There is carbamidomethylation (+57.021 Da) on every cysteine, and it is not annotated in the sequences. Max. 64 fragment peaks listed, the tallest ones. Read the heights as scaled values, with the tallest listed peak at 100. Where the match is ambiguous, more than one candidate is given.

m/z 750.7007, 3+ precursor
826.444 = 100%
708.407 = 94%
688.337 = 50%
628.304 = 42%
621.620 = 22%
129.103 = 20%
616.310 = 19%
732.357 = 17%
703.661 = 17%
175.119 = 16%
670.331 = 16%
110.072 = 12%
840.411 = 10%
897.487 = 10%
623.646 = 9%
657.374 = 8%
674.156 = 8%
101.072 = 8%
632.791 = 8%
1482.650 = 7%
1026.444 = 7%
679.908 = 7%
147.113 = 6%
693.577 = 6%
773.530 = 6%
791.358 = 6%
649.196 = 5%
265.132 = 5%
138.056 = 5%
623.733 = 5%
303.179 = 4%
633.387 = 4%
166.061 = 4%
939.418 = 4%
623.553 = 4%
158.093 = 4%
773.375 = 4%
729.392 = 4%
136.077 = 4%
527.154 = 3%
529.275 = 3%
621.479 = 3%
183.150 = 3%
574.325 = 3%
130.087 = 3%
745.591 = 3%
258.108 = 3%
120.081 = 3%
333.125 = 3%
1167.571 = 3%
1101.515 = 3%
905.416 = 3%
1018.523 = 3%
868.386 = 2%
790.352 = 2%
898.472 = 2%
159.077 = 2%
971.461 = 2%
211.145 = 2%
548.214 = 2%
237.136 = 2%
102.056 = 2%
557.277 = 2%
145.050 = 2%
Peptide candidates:
1. QQLQHSTGGGSGGSAAPLSPEQR 90%
Molecular formula: C91H148N32O35
Theoretical neutral mass: 2249.0785 Da
Mass error: +0.8 ppm
Intensity explained: 29%
Bonds covered: 7 of 22
Species: Trypanosoma brucei
Stretches of unproven order: Q1-A15, P20-E21
Marked peaks:
y7: 826.444
y5: 616.310
y1: 175.119
imm H: 110.072
y8: 897.487
a1: 101.072
b14-H2O++: 632.791
y2: 303.179
y1-NH3: 158.093
y6: 729.392
y4: 529.275
imm E: 102.056

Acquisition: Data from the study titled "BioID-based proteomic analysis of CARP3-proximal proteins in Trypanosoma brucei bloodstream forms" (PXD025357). The sample under study is from Trypanosoma brucei. Sample conditions: material: cells; time: bloodstream form. Digestion enzyme: trypsin. The experiment used Q Exactive as its mass spectrometer. Peaks come from MaxQuant's processed lists, in which most multiply charged fragments are given as 1+.